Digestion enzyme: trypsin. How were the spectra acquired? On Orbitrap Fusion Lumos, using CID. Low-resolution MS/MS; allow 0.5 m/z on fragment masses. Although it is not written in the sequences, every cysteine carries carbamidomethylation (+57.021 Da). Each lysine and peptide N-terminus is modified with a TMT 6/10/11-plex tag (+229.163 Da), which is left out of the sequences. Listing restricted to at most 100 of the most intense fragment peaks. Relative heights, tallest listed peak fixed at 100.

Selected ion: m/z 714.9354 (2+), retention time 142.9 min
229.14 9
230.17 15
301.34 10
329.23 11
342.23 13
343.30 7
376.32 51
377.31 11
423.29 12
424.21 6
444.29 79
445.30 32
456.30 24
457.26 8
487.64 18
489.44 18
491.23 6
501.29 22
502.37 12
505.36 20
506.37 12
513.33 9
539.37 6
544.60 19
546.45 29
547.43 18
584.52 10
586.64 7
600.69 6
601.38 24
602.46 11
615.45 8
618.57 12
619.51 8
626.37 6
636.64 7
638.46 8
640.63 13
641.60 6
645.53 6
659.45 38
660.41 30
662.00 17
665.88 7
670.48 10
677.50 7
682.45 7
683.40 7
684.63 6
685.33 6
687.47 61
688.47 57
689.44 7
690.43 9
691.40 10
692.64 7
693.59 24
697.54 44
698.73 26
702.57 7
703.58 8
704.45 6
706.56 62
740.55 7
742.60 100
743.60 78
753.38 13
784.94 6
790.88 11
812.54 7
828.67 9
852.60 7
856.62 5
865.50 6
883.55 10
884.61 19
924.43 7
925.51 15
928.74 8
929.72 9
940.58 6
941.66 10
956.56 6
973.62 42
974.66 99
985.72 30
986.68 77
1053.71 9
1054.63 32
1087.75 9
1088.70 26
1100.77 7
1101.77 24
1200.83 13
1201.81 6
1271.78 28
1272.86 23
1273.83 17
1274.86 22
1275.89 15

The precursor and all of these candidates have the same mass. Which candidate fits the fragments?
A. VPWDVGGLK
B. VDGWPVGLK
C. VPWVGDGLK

B, VDGWPVGLK. The b and y ion matches total 10 for A, 15 for B and 9 for C.

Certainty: 0.99
Annotated peaks: y5 at 742.60; b2 at 444.29; b4 at 687.47; y1 at 376.32; b2 M+1 at 445.30; y7 at 985.72; y3 at 546.45; b3 at 501.29; y2 at 489.44; b1 at 329.23; y1 M+1 at 377.31; b6 at 883.55; a1 at 301.34; b8 at 1053.71; y6 at 928.74; y8 at 1100.77; b7 at 940.58; b6-H2O at 865.50; y4 at 645.53